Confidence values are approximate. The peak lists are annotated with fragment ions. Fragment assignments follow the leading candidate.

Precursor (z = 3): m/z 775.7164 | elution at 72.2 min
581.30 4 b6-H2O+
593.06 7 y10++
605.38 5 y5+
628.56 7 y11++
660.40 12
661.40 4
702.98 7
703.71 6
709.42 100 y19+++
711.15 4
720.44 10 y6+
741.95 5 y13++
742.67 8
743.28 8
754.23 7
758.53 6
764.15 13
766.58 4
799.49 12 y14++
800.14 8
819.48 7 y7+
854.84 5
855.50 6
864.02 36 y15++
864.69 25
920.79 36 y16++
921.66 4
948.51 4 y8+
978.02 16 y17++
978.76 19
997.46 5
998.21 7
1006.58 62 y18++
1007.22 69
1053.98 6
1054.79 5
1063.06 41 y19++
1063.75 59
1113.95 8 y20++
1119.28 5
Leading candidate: VTIGDIEDNIAHVEVN[+0.9840]GTHYK
Match confidence: fairly high
Precursor mass error: -0.5 ppm
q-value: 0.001

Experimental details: This sample is of Bacteroides thetaiotaomicron origin. Bacteroides thetaiotaomicron strain 3731 was grown on seaweed-derived carrageenan or galactose as the sole carbon source, in triplicate. Soluble, secreted and membrane proteomes were enriched and analysed by LC-MS/MS to find proteins used in seaweed polysaccharide degradation. Sample details: strain: 3731. Protease: trypsin. For these measurements the instrument was LTQ Orbitrap Classic and fragmentation was done by CID. Fragment masses are of low resolution, good to about 0.5 m/z.